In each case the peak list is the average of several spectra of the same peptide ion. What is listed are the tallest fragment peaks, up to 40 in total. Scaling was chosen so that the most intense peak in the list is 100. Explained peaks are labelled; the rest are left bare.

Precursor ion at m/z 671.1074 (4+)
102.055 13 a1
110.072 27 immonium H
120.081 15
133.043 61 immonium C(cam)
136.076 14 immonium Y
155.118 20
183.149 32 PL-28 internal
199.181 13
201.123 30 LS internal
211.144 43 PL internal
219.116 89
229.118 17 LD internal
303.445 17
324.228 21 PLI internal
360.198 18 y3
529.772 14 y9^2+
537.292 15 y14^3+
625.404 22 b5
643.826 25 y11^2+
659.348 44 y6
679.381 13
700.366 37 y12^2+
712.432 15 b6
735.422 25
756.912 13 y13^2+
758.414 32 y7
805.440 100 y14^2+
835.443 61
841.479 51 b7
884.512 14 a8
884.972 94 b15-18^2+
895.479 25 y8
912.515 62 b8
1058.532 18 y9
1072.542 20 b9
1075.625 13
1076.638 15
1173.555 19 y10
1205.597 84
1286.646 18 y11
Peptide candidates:
1. ERLLLSEAC[Carbamidomethyl]PLILDYHVALDNAR (99%)
Elemental formula: C118H193N33O36S
Theoretical neutral mass: 2680.4007 Da
Explained intensity: 72%
Backbone bonds with an ion: 14 of 22
Source protein: Adenylosuccinate synthetase (purA, P0A7D4)
Residues: 96-118
Protein's organism: Escherichia coli
Order taken from the database: E1-L5, A18-D20, N21-R23

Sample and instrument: Source species: Escherichia coli. Fragmentation type: HCD.